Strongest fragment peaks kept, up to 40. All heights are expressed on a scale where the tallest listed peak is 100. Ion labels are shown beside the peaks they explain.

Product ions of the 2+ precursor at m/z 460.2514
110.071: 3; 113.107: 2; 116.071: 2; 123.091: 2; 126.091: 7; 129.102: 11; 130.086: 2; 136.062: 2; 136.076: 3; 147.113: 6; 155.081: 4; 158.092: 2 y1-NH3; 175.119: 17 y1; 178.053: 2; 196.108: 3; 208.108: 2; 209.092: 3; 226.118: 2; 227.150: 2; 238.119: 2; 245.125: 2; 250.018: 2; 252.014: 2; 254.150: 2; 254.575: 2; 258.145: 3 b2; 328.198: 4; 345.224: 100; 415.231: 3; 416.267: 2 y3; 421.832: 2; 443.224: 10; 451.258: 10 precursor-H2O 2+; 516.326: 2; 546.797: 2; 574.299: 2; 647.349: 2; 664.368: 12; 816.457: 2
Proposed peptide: KEM[Oxidation]VLQR (55%); or KESETLGR (10%)
More than one sequence is compatible with the scan.

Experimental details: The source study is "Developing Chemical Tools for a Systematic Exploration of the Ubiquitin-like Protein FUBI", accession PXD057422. The sample was sourced from Homo sapiens. The protein sample was treated with trypsin for digestion. The instrument used was Orbitrap Exploris 480. These are deconvoluted peaks, so an ion of higher charge, the precursor included, can appear at its 1+ m/z.